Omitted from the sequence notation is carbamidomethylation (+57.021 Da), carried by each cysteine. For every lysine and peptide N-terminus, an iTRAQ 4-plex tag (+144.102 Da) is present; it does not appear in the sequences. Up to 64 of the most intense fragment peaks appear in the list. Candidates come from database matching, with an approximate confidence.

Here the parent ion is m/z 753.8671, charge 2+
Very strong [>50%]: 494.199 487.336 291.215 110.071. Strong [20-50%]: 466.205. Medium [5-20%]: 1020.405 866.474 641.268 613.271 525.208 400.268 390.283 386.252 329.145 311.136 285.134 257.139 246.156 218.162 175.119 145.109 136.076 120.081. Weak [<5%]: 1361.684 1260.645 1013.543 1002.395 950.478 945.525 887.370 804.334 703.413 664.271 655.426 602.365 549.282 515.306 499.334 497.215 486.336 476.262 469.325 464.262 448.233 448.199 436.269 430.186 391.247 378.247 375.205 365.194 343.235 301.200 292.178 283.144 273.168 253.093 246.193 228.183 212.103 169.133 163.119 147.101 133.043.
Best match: TTCHCSEPVK
Confidence: 0.95
Chemical formula: C56[13C]6H103N17[15N]2O20S2
Calculated mass: 1505.7210 Da
Precursor mass error: -0.9 ppm
Intensity explained: 49%
Taxon: Mus musculus
Observed mass: 1505.720 Da
Marked peaks: 110.07 immonium H; 133.04 immonium C(cam); 145.11 tag ion; 218.16 a1; 246.16 b1; 291.22 y1; 390.28 y2; 469.33 y3-H2O; 487.34 y3; 703.41 y5; 804.33 b5; 1002.40 b7-H2O; 1020.41 b7

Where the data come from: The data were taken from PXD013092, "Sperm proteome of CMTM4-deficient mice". The sample comes from Mus musculus. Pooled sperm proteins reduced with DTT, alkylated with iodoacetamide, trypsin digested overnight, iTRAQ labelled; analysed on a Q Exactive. Sample conditions: material: sperm; itraq mix: Cmtm4 knockout and wild type. Digestion of the proteins employed trypsin. The peptides were measured on Q Exactive.